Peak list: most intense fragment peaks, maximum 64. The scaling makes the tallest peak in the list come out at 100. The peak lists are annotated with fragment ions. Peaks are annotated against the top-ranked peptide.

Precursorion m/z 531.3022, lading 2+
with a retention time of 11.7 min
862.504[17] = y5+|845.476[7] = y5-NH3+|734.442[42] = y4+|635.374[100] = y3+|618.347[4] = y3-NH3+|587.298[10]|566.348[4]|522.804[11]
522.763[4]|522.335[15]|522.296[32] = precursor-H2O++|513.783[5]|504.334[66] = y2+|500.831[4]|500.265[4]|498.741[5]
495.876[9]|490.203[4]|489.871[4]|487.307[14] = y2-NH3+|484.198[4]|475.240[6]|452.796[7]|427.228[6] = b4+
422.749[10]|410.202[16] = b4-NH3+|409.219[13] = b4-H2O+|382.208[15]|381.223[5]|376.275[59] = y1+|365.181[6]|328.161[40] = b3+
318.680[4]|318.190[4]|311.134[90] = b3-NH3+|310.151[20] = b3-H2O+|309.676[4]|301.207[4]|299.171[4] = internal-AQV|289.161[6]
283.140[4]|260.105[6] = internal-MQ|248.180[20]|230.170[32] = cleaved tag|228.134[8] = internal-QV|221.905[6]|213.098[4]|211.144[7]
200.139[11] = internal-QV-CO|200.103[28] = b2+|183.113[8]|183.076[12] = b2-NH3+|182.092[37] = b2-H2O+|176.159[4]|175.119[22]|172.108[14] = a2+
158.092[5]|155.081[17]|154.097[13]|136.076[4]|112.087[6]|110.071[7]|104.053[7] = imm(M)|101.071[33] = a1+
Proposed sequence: QAQVMQK(tmt)
Certainty: 99%
Theoretical neutral mass: 1060.5902 Da; Backbone bonds with an ion: 5 of 6; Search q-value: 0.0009; From protein: Nucleoid-associated protein DQK91_10165 (DQK91_10165, A0A6P1ZI40); Residues: 10-16; Species: Oceanidesulfovibrio marinus; Measured neutral mass: 1060.590 Da; Stretches of unproven order: Q1-A2

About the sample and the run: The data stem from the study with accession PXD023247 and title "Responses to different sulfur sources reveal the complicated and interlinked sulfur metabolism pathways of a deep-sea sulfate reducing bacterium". The material is from Oceanidesulfovibrio marinus. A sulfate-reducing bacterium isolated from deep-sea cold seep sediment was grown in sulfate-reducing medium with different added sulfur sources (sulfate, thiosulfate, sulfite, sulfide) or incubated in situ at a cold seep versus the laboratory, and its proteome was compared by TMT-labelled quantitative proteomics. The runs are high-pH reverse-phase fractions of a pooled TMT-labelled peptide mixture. Recorded for this sample: run type: fraction series; strain: CS1; material: cells. enzyme=trypsin. Precursors were fragmented using HCD; instrument: Q Exactive Plus.